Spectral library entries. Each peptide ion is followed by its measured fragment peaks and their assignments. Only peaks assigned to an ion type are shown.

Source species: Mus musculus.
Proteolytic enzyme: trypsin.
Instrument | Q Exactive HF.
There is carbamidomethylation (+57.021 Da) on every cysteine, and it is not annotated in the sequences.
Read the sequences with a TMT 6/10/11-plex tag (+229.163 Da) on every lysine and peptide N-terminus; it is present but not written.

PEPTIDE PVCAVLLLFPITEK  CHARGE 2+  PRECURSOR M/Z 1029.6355
120.081|14 "Imm-F"
230.171|100 "tag ion"
376.276|41 "y1"
398.297|11 "a2"
426.293|9 "b2"
505.319|5 "y2"
586.325|16 "b3"
606.368|17 "y3"
657.360|22 "b4"
728.439|4 "a5"
756.429|33 "b5"
816.508|19 "y5"
869.512|29 "b6"
963.573|5 "y6"
982.599|20 "b7"
1095.689|4 "b8"
Estimated confidence: confident, 99%

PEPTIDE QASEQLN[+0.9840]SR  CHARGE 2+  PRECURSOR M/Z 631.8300
101.072|3 "Imm-Q"
102.056|4 "Imm-E"
112.087|6 "Imm-R-NH3"
157.109|2 "y1-H2O"
158.093|13 "y1-NH3"
175.119|29 "y1"
230.171|31 "tag ion"
244.141|4 "y2-H2O"
245.125|9 "y2-NH3"
262.151|100 "y2"
330.234|11 "a1"
358.229|16 "b1"
359.168|2 "y3-H2O"
360.152|3 "y3-NH3"
377.178|7 "y3"
401.270|2 "a2"
429.267|8 "b2"
498.289|2 "b3-H2O"
516.299|8 "b3"
617.347|6 "a4"
623.316|2 "precursor-NH3^2"
627.332|1 "b4-H2O"
645.342|12 "b4"
745.406|5 "a5"
755.395|1 "b5-H2O"
756.380|1 "b5-NH3"
773.401|12 "b5"
858.486|1 "a6"
886.486|3 "b6"
905.434|1 "y8"
984.487|2 "b7-NH3"
1001.512|8 "b7"
Estimated confidence: confident, 99%

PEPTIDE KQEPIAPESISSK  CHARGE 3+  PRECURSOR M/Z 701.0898
141.102|4 "internal-AP-CO"
169.097|5 "internal-AP"
183.149|10 "internal-PI-CO"
199.108|13 "internal-EP-CO"
211.145|4 "internal-PI"
227.103|20 "internal-EP"
230.171|100 "tag ion"
282.182|3 "internal-PIA"
294.218|6 "b1^2"
296.125|10 "internal-PES-H2O"
314.135|21 "internal-PES"
349.245|4 "b2-H2O^2"
358.247|15 "b2^2"
376.276|32 "y1"
422.769|65 "b3^2"
463.308|29 "y2"
471.295|86 "b4^2"
527.838|49 "b5^2"
532.330|4 "y3-H2O"
550.341|72 "y3"
559.437|5 "a1"
563.356|25 "b6^2"
587.429|17 "b1"
663.426|21 "y4"
676.403|5 "b8^2"
687.494|4 "a2"
715.490|13 "b2"
750.458|38 "y5"
816.537|11 "a3"
844.531|25 "b3"
861.490|5 "y6-H2O"
879.501|15 "y6"
941.586|10 "b4"
958.539|4 "y7-H2O"
976.554|42 "y7"
1026.674|19 "a5"
1047.591|13 "y8"
1054.668|15 "b5"
1125.702|11 "b6"
1257.722|4 "y10"
Estimated confidence: confident, 99%